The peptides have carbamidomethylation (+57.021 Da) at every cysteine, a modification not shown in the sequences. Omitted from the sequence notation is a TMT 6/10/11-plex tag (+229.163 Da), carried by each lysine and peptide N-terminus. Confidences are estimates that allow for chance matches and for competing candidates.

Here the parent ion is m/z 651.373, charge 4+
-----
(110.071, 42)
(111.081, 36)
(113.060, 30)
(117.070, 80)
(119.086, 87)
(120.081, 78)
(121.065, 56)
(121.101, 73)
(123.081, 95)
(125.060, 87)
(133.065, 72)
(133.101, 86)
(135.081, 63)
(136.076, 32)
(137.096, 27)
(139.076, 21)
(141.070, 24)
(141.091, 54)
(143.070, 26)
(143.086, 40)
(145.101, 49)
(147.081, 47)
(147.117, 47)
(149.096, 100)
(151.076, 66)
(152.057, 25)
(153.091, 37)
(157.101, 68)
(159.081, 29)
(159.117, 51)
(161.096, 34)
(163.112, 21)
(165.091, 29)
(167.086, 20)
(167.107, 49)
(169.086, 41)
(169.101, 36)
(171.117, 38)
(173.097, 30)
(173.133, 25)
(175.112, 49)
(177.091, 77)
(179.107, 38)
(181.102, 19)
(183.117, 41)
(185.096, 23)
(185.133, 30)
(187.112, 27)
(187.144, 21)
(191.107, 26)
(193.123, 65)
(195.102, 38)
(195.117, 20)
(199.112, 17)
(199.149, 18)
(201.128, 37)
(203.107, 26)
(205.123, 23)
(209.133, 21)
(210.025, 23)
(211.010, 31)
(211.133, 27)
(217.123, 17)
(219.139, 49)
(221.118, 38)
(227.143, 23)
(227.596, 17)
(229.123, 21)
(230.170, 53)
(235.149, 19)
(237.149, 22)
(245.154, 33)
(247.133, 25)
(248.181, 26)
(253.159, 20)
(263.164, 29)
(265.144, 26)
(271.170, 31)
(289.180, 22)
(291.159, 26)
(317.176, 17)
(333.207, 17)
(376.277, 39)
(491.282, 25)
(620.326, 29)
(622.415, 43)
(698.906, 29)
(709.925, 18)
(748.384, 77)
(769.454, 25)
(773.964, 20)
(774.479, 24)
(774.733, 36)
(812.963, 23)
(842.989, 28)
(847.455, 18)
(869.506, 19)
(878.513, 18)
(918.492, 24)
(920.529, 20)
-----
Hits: {"NFEQVAFDETKNVFVK": "90%"}
Modified residues: only the fixed ones
Calculated mass: 2601.4411 Da
Share of listed intensity explained: 13%
Backbone bonds with an ion: 8 of 15
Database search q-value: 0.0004
Measured neutral mass: 2601.463 Da
Order taken from the database: N1-F2, D8-V13, F14-V15
Matched peaks:
120.08	immonium F
230.17	whole tag
376.28	y1
491.28	b2
620.33	b3
622.42	y3
748.38	b4
769.45	y9++
842.99	y10++
847.46	b5
869.51	y11-H2O++
878.51	y11++
918.49	b6

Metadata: The biological source of the sample is Mus musculus. Experimental condition: strain: C57BL/6N; material: small intestine; extract: glycopeptide enriched (ZIC-HILIC); sex: 5 male and 5 female mice plus pooled reference in one TMT set. The protease here was trypsin. Peptides were fragmented with HCD and the spectra were recorded on Orbitrap Exploris 240.